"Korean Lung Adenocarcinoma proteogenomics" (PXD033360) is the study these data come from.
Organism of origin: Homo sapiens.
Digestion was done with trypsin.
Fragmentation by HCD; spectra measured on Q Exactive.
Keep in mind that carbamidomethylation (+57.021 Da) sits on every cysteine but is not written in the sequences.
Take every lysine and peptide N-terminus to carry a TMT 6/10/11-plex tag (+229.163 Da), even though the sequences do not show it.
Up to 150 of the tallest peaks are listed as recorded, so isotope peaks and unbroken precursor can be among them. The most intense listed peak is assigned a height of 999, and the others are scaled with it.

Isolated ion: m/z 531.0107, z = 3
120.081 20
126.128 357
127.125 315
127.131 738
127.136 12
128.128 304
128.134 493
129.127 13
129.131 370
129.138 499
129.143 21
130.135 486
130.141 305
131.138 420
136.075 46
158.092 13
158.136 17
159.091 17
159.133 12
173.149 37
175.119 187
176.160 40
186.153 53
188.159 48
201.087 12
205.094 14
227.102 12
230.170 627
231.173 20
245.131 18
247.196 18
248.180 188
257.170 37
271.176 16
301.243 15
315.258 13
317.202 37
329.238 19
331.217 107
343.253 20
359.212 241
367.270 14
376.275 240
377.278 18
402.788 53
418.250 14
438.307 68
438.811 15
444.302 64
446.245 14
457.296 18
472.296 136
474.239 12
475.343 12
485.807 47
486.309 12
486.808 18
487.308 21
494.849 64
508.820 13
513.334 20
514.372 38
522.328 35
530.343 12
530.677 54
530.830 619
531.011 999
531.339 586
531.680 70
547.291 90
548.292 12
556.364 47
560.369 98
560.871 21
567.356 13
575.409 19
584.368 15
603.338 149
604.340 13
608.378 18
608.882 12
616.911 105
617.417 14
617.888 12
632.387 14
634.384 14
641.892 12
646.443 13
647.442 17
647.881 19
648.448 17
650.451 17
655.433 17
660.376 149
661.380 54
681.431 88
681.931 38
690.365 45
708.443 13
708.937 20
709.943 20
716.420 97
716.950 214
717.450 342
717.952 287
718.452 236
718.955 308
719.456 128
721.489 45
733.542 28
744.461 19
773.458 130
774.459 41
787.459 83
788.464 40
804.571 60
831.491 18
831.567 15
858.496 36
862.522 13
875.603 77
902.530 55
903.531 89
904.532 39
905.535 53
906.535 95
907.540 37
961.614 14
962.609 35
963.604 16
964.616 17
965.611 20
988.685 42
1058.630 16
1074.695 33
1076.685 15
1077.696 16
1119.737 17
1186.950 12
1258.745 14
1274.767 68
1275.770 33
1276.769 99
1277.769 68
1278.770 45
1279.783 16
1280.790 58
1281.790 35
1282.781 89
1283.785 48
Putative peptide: EIMLAAKK
Match confidence: 0.99
PTMs: only the fixed ones; Share of listed intensity explained: 56%; Protein: Cytochrome c oxidase subunit 5B, mitochondrial (COX5B, P10606); Position in protein: 50-57; Organism: Homo sapiens; Residues the ladder does not order: none
Marked peaks:
reporter ion 126.128
reporter ion 127.125
reporter ion 127.131
reporter ion 127.136
reporter ion 128.128
reporter ion 128.134
reporter ion 129.127
reporter ion 129.131
reporter ion 129.138
reporter ion 129.143
reporter ion 130.135
reporter ion 130.141
reporter ion 131.138
whole tag 230.170
whole tag 13C 231.173
a(1) 331.217
b(1) 359.212
y(2)++ 367.270
y(1) 376.275
y(1) 13C 377.278
y(3)++ 402.788
y(4)++ 438.307
y(4)++ 13C 438.811
a(2) 444.302
b(2) 472.296
y(5)++ 494.849
p+++ 531.011
y(6)++ 560.369
y(6)++ 13C 560.871
b(3) 603.338
b(3) 13C 604.340
b(7)++ 608.378
b(7)++ 13C 608.882
y(7)++ 616.911
y(7)++ 13C 617.417
b(4) 716.420
b(5) 787.459
b(5) 13C 788.464
y(3) 804.571
b(6) 858.496
y(4) 875.603
y(5) 988.685
y(6) 1119.737